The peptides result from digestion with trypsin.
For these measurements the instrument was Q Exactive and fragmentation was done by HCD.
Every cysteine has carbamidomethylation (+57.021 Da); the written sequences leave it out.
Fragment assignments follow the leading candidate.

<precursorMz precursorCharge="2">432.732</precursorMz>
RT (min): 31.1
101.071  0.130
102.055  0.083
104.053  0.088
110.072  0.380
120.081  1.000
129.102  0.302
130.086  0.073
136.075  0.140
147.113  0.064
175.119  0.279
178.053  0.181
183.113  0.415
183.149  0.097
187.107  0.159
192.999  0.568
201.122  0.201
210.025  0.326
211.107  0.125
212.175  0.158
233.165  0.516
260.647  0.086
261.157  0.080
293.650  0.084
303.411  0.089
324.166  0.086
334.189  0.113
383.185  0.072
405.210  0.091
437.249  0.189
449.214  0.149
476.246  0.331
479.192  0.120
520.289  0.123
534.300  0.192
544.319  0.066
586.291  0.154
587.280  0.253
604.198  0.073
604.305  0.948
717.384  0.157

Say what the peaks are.
y1 at 175.119, y3 at 405.210, y4 at 476.246, y5 at 604.305, y6 at 717.384, b2 at 261.157, y5-H2O at 586.291, y5-NH3 at 587.280, y5-H2O^2+ at 293.650, a2 at 233.165, Imm-Q at 101.071, Imm-E at 102.055, Imm-F at 120.081

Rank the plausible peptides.
FLQATER (probable)

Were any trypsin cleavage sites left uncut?
None present.

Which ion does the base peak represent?
m/z 120.081 = Imm-F; the immonium ion of phenylalanine.

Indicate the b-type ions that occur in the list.
b2.

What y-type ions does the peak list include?
y1, y3, y4, y5 and y6.